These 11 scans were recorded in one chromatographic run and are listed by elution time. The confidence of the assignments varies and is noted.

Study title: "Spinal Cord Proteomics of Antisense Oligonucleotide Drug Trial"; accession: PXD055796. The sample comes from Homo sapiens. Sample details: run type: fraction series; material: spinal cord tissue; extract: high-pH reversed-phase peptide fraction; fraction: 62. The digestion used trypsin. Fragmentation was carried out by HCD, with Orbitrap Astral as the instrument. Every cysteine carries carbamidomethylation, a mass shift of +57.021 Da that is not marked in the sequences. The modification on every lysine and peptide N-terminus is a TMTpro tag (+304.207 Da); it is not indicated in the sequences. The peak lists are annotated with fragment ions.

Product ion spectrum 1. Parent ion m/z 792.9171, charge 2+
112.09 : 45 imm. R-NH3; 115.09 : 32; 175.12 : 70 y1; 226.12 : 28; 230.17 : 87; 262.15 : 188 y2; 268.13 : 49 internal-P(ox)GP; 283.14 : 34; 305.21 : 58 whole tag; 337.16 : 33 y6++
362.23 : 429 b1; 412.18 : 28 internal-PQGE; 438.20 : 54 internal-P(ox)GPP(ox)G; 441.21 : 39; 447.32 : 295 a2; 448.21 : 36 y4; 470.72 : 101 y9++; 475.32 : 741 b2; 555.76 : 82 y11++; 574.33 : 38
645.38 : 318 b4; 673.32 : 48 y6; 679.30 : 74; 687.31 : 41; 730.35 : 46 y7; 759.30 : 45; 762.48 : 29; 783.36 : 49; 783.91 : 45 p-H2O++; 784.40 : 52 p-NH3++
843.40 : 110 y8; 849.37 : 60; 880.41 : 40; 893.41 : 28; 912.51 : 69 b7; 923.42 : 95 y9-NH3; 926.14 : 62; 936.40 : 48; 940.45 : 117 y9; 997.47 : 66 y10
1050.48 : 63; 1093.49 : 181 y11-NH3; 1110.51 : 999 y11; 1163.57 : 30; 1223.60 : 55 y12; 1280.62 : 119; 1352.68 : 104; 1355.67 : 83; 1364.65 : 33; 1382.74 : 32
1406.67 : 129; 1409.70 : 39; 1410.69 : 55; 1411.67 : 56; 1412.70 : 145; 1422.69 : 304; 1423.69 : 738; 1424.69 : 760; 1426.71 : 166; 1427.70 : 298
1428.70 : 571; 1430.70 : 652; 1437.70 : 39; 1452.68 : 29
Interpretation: GLP(ox)GPP(ox)GPQGESR - 75% / something unlisted - 25%

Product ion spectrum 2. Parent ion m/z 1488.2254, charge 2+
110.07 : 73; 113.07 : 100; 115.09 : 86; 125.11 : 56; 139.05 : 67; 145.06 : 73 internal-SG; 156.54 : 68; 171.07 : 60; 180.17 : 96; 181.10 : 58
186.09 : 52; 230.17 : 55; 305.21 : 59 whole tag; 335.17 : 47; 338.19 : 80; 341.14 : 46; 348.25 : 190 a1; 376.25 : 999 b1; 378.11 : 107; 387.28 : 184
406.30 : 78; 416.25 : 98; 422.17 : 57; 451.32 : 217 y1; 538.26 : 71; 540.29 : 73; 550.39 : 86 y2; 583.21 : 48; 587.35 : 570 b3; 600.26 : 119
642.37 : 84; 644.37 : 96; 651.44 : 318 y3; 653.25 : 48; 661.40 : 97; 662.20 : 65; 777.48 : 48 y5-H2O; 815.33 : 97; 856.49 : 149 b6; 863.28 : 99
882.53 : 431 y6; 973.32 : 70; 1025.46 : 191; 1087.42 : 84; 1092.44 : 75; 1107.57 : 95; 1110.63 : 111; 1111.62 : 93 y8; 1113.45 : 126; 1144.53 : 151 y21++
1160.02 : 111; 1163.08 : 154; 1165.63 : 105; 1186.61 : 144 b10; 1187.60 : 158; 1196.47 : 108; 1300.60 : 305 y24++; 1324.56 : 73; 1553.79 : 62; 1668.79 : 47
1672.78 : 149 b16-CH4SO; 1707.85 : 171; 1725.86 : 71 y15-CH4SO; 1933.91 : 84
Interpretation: APNTPASGAN(deam)GDGSM(ox)SQTQSGSTVK - 85% / something unlisted - 15%
PTMs: deamidation on N10 and oxidation on M15; Chemical formula: C108[13C]14H201N31[15N]4O48S; Explained intensity: 49%; Protein: Protease 1 (P15636); Taxon: Achromobacter lyticus

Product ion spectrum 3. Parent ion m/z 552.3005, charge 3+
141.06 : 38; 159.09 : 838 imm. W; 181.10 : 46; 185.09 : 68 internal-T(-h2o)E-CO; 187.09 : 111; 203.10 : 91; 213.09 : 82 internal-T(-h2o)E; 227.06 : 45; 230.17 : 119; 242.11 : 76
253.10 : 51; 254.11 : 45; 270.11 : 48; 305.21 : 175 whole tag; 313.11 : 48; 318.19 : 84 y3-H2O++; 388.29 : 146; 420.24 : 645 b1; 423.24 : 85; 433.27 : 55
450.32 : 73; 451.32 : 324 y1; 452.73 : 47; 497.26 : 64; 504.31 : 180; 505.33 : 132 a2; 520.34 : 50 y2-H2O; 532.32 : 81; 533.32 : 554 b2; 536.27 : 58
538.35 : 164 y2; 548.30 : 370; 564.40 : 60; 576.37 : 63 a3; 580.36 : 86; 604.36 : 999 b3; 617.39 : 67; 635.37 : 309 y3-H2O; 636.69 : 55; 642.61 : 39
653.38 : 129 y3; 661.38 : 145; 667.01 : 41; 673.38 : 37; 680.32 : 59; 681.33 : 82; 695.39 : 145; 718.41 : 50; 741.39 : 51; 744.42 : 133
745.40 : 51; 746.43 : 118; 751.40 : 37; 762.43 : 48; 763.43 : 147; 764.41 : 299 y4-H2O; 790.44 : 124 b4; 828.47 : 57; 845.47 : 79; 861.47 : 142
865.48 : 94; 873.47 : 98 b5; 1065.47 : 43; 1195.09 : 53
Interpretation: DIAWT(-h2o)EDSK - 40% / DIAWTE(-h2o)DSK - 35% / DIAWTED(-h2o)SK - 15%
Protein: WD repeat-containing protein 1 (WDR1, O75083); Taxon: Homo sapiens

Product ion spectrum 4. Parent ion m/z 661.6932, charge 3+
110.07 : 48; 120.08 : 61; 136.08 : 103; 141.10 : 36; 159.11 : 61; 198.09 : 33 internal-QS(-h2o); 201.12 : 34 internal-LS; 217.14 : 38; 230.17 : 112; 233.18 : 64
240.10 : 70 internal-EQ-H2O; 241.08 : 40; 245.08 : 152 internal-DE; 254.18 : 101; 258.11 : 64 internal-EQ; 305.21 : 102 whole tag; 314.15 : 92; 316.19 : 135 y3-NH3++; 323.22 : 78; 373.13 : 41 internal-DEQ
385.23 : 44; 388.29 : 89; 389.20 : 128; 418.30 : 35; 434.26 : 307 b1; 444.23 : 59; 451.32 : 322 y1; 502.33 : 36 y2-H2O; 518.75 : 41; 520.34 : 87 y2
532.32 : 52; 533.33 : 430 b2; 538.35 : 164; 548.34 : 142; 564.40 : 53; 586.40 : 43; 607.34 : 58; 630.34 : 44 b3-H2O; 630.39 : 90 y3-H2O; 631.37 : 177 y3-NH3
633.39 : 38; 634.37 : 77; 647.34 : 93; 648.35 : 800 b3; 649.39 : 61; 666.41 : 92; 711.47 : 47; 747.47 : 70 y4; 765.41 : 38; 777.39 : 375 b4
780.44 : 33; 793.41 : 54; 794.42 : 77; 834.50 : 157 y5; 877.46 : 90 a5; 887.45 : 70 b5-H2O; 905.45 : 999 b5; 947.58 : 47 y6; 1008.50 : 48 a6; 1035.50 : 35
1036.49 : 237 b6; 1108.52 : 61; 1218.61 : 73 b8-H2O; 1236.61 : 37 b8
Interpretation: EVDEQMLSVQS(-h2o)K - 60% / EVDEQMLS(-h2o)VQSK - 10% / something unlisted - 30%

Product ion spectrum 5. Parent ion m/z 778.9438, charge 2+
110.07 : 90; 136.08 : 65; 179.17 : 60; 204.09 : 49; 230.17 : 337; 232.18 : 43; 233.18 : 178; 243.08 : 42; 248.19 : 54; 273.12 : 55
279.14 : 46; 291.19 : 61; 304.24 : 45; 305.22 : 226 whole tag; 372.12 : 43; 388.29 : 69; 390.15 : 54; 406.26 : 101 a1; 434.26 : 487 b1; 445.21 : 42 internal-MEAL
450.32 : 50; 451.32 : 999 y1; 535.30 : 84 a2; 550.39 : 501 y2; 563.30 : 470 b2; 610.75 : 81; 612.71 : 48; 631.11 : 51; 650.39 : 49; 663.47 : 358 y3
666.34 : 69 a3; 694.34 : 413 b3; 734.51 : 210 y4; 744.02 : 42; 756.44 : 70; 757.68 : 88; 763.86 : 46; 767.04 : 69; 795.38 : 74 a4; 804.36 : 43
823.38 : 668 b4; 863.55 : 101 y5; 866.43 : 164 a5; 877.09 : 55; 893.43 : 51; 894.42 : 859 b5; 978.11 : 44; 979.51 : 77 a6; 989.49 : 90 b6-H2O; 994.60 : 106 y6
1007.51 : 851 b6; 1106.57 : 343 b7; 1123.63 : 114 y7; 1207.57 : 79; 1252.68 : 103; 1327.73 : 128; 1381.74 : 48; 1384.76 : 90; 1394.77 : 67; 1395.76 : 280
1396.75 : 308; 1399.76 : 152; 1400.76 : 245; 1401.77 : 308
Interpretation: EEMEALVK - 99%
PTMs: only the fixed ones; Chemical formula: C56[13C]14H119N11[15N]4O21S; Explained intensity: 66%; Protein: Dihydropyrimidinase-related protein 2 (DPYSL2, Q16555); Taxon: Homo sapiens

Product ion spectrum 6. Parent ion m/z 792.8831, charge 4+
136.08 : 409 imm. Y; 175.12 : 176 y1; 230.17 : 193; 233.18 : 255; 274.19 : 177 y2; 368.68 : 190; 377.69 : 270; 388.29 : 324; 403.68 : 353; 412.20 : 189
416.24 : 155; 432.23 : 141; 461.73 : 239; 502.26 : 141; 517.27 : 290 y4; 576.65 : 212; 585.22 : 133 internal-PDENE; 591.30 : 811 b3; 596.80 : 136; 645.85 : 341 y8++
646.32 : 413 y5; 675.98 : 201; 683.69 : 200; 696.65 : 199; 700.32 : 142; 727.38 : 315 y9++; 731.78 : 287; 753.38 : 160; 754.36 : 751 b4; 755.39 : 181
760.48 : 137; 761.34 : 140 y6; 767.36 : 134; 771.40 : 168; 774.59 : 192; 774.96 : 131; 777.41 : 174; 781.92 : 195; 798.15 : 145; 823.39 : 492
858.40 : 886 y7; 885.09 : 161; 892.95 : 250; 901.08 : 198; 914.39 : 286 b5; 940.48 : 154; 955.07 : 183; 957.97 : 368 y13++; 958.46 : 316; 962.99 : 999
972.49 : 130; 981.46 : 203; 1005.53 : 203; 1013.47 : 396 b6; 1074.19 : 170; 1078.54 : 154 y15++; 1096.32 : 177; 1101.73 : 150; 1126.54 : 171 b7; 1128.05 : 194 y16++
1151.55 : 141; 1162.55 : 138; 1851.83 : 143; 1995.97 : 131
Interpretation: N(deam)GNYCVLQMDQSYKPDENEVR - 85% / NGN(deam)YCVLQMDQSYKPDENEVR - 10%
PTMs: deamidation on N1; Chemical formula: C122[13C]14H212N32[15N]4O46S2; Explained intensity: 40%; Protein: Bifunctional purine biosynthesis protein ATIC (ATIC, P31939); Taxon: Homo sapiens

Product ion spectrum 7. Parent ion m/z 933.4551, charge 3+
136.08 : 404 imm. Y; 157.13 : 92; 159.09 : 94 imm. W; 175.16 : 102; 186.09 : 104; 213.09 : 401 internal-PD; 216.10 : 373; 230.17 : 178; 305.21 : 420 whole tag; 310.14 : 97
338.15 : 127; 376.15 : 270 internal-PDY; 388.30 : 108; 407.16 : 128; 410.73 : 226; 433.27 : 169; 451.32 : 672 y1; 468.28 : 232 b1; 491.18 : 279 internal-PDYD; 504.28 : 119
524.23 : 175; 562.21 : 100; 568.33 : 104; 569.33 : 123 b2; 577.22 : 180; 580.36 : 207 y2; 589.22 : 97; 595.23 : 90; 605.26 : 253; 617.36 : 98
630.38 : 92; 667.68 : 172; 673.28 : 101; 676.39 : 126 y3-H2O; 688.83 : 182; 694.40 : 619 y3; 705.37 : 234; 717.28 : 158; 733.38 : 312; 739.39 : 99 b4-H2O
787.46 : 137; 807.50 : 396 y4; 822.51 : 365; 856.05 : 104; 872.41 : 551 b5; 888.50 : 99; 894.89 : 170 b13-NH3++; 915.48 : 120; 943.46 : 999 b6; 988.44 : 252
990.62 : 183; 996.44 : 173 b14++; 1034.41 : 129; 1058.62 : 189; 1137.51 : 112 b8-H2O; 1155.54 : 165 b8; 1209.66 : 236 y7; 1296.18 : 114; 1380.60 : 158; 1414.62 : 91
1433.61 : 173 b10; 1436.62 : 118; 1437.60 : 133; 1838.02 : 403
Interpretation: YTMGDAPDYDRSQ(deam)WLNEK - 90%
PTMs: deamidation on Q13; Chemical formula: C111[13C]14H186N26[15N]4O40S; Explained intensity: 51%

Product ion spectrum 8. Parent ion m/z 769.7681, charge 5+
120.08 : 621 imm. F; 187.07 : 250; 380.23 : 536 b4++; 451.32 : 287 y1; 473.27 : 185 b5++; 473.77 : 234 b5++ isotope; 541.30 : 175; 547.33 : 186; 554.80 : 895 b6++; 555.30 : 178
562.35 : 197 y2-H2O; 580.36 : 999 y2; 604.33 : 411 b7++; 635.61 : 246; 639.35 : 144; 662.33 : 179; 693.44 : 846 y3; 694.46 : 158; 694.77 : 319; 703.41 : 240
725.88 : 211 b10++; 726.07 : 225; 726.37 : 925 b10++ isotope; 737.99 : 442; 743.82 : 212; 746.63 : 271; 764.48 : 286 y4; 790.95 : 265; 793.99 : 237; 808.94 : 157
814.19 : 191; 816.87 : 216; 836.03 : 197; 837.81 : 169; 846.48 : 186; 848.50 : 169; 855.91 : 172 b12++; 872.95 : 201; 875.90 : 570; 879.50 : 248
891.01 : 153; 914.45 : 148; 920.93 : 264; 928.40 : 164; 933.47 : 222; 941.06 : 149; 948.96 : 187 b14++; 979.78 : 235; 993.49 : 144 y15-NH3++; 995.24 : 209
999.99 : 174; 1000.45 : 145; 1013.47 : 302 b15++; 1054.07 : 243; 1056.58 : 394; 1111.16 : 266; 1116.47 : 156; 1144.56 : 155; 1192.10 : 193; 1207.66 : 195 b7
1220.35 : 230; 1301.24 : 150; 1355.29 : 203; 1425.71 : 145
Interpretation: AFVHWYVGEGMEEGEFSEAREDM(ox)AALEK as its M+3 isotope - 90%
PTMs: oxidation on M23; Chemical formula: C158[13C]14H255N37[15N]4O54S2; Explained intensity: 43%

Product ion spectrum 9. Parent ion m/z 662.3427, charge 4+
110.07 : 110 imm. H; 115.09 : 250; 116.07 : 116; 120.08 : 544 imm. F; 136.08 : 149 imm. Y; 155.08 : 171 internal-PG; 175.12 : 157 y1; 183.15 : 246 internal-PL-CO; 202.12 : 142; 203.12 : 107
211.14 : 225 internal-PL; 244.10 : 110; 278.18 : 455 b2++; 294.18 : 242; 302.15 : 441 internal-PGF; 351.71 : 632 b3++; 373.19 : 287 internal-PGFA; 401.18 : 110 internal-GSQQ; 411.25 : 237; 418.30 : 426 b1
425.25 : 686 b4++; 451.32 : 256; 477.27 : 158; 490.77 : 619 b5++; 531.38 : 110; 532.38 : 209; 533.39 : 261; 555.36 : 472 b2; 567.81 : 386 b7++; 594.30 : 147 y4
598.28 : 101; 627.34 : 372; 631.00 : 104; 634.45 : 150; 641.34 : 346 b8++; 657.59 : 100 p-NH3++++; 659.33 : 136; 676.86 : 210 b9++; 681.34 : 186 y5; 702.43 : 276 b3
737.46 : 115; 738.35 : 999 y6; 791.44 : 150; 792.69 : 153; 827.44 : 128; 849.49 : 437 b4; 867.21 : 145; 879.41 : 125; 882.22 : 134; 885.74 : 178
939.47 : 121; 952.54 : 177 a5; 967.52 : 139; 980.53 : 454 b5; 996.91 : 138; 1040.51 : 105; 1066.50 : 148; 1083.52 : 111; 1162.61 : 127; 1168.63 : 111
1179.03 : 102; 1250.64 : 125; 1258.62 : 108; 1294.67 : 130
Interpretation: LHFFMPGFAPLTSRGSQQYR as its M+2 isotope - 60% / LHFFMPGFAPLTSRGSQ(deam)QYR as its M+1 isotope - 15% / LHFFMPGFAPLTSRGSQQ(deam)YR as its M+1 isotope - 15%

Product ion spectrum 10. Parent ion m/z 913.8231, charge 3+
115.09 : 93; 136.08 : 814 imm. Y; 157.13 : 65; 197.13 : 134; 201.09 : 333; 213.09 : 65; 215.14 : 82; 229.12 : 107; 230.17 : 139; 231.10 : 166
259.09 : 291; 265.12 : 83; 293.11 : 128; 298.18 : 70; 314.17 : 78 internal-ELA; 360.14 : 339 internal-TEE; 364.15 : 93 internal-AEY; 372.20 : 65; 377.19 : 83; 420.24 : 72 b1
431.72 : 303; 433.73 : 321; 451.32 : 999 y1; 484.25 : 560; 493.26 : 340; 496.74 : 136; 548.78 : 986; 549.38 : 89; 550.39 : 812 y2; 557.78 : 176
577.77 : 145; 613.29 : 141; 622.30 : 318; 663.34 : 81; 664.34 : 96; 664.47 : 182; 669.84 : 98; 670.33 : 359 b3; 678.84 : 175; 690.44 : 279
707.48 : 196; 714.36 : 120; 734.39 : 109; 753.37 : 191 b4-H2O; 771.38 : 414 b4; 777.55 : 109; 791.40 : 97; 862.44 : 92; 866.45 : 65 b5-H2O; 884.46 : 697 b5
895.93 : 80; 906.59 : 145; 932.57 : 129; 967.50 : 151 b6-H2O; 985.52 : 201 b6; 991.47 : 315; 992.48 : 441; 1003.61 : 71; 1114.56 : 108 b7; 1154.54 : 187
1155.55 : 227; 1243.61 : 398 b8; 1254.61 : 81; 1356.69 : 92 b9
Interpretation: DSYTLTEELAEYAEIRVK as its M+1 isotope - 90%
PTMs: only the fixed ones; Chemical formula: C110[13C]14H198N24[15N]4O40; Explained intensity: 40%; Protein: Myelin-associated glycoprotein (MAG, P20916); Taxon: Homo sapiens

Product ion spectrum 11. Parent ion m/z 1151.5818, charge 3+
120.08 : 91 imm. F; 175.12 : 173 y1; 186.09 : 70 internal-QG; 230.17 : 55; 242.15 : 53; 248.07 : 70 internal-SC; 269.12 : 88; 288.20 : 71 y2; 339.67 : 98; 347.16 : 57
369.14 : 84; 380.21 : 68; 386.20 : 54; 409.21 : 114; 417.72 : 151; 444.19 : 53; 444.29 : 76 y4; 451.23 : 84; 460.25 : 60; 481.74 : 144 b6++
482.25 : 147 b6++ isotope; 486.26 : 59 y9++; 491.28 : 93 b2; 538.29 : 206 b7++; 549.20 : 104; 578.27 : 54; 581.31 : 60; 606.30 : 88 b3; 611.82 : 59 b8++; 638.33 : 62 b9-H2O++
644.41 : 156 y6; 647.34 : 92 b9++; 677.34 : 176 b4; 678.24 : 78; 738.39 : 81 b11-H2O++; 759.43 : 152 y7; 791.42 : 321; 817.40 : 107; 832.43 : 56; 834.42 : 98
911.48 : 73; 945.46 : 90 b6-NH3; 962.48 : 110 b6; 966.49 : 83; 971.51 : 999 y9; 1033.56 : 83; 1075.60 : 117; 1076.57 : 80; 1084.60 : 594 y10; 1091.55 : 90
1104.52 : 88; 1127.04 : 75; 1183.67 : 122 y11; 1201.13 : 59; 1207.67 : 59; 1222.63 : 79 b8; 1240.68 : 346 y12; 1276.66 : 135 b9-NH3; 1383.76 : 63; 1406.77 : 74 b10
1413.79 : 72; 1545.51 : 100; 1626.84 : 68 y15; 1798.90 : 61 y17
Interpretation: ADDARQ(deam)LFALSCTAEEQGVLPDDLSGVIR as its M+1 isotope - 90%
PTMs: deamidation on Q6; Chemical formula: C141[13C]7H240N38[15N]2O52S; Explained intensity: 62%; Protein: Guanine nucleotide-binding protein G(i) subunit alpha-2 (GNAI2, P04899); Taxon: Homo sapiens